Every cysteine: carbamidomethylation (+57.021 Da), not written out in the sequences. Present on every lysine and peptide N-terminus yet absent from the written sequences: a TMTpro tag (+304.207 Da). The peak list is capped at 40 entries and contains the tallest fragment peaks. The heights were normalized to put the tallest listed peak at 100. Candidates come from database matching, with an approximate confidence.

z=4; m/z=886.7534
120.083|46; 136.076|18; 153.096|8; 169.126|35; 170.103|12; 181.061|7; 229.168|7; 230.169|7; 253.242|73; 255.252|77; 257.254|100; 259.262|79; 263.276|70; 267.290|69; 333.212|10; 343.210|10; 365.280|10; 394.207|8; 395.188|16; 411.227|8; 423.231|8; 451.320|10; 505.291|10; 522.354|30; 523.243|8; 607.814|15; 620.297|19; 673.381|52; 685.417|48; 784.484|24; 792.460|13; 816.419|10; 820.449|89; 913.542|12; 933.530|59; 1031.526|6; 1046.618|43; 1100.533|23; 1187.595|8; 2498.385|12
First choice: AEPAFILPPQAPEPVNTSILLQEVYAK (confidence 0.90)
PTMs: only the fixed ones
Elemental formula: C153[13C]14H265N33[15N]4O46
Calculated monoisotopic mass: 3542.9886 Da
Error: -1.1 ppm
Matched intensity: 42%
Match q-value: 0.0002
Neutral mass: 3542.984 Da
Peak annotations:
- 120.08: Imm-F
- 136.08: Imm-Y
- 343.21: y3²⁺
- 394.21: internal-PPQA
- 395.19: internal-APEP
- 451.32: y1
- 505.29: b2
- 522.35: y2
- 620.30: internal-PPQAPE
- 673.38: b4
- 685.42: y3
- 784.48: y4
- 820.45: b5
- 933.53: b6
- 1046.62: b7
- 2498.39: y20

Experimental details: organism=Cricetulus griseus. Sample details: run type: fraction series; strain: CHO-K1 GS; material: cells; extract: tryptic peptides, high pH reversed-phase fraction; fraction: fraction 3. The sample was digested using trypsin. Instrument: timsTOF Pro.